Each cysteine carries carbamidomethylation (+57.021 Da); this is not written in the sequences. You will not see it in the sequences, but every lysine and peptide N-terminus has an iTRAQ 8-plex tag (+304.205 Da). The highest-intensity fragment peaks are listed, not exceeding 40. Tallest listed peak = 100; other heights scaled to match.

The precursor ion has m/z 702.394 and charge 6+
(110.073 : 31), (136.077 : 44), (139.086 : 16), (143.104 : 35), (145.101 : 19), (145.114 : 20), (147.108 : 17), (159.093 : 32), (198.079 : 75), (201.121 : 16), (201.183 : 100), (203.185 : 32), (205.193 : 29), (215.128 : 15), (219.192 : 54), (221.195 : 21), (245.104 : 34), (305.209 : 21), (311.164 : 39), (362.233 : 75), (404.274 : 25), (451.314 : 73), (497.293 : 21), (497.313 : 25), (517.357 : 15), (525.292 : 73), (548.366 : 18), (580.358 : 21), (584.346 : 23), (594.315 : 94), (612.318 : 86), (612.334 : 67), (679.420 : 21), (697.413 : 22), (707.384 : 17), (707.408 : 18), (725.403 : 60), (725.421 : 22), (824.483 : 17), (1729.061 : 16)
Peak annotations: 110.07 = imm. H | 136.08 = imm. Y | 159.09 = imm. W | 201.12 = internal SL | 305.21 = whole tag | 362.23 = b1 | 451.31 = y1 | 497.29 = a2 | 525.29 = b2 | 580.36 = y2 | 584.35 = a3 | 594.32 = b3-H2O | 612.33 = b3 | 679.42 = y3 | 697.41 = a4 | 707.41 = b4-H2O | 725.42 = b4 | 824.48 = b5
Top hit: GYSLVTSGTENHLVLWDLRPLGLTGNKVEK (fairly high)
Formula: C169[13C]21H310N49[15N]3O54 | Monoisotopic mass: 4208.3726 Da | Explained intensity: 47% | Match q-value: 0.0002 | Order taken from the database: T6-K27

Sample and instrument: The analysed material came from Arachis hypogaea. Sample conditions: run type: fraction series; material: shell; extract: high-pH reversed-phase peptide fraction; itraq channels: mixed treatment conditions. For digestion, trypsin was used. Measured on TripleTOF 5600.